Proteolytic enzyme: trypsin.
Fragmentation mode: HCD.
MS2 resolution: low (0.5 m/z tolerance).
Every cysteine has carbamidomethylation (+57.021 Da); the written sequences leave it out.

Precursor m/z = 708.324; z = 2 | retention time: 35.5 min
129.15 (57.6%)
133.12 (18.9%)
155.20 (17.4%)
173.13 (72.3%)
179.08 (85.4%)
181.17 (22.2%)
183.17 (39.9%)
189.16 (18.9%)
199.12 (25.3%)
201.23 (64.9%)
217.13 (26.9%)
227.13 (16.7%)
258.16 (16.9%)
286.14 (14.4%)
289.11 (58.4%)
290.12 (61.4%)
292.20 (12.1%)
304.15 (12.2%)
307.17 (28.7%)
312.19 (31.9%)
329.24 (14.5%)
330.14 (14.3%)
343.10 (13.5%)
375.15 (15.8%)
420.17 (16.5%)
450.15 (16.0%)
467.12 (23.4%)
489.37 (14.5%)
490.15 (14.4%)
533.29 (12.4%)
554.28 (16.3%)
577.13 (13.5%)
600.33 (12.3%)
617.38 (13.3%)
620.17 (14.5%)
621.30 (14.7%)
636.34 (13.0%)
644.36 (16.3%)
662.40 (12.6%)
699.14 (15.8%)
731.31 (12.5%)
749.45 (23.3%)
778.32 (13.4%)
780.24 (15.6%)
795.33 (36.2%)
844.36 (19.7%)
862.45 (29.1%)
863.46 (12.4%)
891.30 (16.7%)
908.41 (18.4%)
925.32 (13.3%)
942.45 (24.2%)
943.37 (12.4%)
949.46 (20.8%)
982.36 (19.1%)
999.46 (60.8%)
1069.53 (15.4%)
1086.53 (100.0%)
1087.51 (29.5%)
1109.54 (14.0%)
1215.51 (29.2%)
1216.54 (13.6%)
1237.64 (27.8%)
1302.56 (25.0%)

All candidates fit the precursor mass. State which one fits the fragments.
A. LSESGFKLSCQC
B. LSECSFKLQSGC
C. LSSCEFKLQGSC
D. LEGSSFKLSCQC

Answer: A
The b and y ions that match come to 19 for A, 10 for B, 7 for C and 14 for D.

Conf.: 0.99
Peaks accounted for:
173.13 → a2+
179.08 → y1+
183.17 → b2-H2O+
201.23 → b2+
289.11 → y2-H2O+
290.12 → y2-NH3+
307.17 → y2+
312.19 → b3-H2O+
450.15 → y3-NH3+
467.12 → y3+
554.28 → y4+
621.30 → b6+
731.31 → b7-H2O+
749.45 → b7+
778.32 → y6-NH3+
795.33 → y6+
862.45 → b8+
863.46 → b8+ isotope
942.45 → y7+
943.37 → y7+ isotope
949.46 → b9+
999.46 → y8+
1086.53 → y9+
1087.51 → y9+ isotope
1109.54 → b10+
1215.51 → y10+
1216.54 → y10+ isotope
1237.64 → b11+
1302.56 → y11+